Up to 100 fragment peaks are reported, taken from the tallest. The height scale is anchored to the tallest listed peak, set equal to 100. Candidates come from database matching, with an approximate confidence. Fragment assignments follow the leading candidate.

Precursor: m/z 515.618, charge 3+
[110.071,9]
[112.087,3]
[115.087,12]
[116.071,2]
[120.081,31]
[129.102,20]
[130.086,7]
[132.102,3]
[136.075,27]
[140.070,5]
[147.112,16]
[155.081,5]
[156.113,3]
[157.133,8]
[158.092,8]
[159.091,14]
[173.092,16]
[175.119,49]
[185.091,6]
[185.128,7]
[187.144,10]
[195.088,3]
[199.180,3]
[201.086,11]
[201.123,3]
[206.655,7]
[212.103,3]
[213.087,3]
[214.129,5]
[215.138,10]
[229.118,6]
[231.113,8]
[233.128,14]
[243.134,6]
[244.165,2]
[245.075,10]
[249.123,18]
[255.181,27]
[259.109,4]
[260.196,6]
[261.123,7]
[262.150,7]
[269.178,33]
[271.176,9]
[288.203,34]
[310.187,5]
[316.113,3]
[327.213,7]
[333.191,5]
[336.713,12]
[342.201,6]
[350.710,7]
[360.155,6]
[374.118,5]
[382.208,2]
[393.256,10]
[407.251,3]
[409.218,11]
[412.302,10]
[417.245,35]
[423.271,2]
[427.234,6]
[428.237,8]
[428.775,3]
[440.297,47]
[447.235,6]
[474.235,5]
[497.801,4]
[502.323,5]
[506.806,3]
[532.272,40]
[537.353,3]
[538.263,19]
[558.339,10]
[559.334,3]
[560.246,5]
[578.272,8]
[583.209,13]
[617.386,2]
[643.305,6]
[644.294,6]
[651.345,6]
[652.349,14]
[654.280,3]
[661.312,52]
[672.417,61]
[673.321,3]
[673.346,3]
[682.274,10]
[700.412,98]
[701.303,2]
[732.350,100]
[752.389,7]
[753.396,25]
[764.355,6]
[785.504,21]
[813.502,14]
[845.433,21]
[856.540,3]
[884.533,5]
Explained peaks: y1 +R 175.12, y2 +L 288.20, y3 +E 417.25, y4 +D 532.27, y5 +E 661.31, y6 +A 732.35, y7 +L 845.43, b2 +GR 214.13, b3 +L 327.21, b4 +L 440.30, b5 +P 537.35, b5++ 269.18, b6 +Y 700.41, b6++ 350.71, b7 +L 813.50, b7++ 407.25, b8 +A 884.53, y1-NH3 158.09, y2-NH3 271.18, y5-H2O 643.31, b3-NH3 310.19, b4-NH3 423.27, a4 412.30, a6 672.42, a7 785.50, a8 856.54, internal-LA-CO 157.13, internal-AE-CO 173.09, internal-LA 185.13, internal-AE 201.09, internal-EL-CO 215.14, internal-PY-CO 233.13, internal-EL 243.13, internal-ED 245.08, internal-PY 261.12, internal-AED 316.11, internal-EDE 374.12, imm. R-NH3 112.09, imm. Y 136.08
Candidate peptides:
#1 GRLLPYLAEDELR, probability 0.99
Bond coverage: 11 of 12; Organism: Homo sapiens; Neutral mass: 1543.832 Da

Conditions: The sample analysed here came from Homo sapiens. The sample: clinical group: rheumatoid arthritis; material: CD56+ NK cells; method: LC-MS/MS Q Exactive. Enzyme used for proteolysis: trypsin. Fragmented by HCD.